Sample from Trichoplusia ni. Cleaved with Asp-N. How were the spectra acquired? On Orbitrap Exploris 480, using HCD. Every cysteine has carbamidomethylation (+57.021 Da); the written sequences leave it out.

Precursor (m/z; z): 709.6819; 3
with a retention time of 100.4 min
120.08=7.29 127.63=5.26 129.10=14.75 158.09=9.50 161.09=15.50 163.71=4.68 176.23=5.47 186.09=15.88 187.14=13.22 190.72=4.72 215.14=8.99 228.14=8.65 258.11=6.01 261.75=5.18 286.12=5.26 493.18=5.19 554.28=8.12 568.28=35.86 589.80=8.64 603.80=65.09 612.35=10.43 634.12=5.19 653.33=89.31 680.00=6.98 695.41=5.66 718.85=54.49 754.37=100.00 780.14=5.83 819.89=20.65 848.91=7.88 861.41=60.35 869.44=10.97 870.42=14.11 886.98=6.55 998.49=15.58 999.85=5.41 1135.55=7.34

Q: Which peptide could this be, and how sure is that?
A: DRNLIQEEHAVMAMTLNAA [99%]

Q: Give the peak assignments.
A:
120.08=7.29[?] 127.63=5.26[?] 129.10=14.75[?] 158.09=9.50[int. NA-CO] 161.09=15.50[y2] 163.71=4.68[?] 176.23=5.47[?] 186.09=15.88[int. NA] 187.14=13.22[int. TL-CO] 190.72=4.72[?] 215.14=8.99[int. TL] 228.14=8.65[int. NL] 258.11=6.01[y3-NH3] 261.75=5.18[?] 286.12=5.26[?] 493.18=5.19[?] 554.28=8.12[?] 568.28=35.86[b9^2+] 589.80=8.64[?] 603.80=65.09[b10^2+] 612.35=10.43[b5] 634.12=5.19[?] 653.33=89.31[b11^2+] 680.00=6.98[?] 695.41=5.66[?] 718.85=54.49[b12^2+] 754.37=100.00[b13^2+] 780.14=5.83[?] 819.89=20.65[b14^2+] 848.91=7.88[?] 861.41=60.35[b15-H2O^2+] 869.44=10.97[b7] 870.42=14.11[b15^2+] 886.98=6.55[?] 998.49=15.58[b8] 999.85=5.41[?] 1135.55=7.34[b9]

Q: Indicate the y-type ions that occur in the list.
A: y2.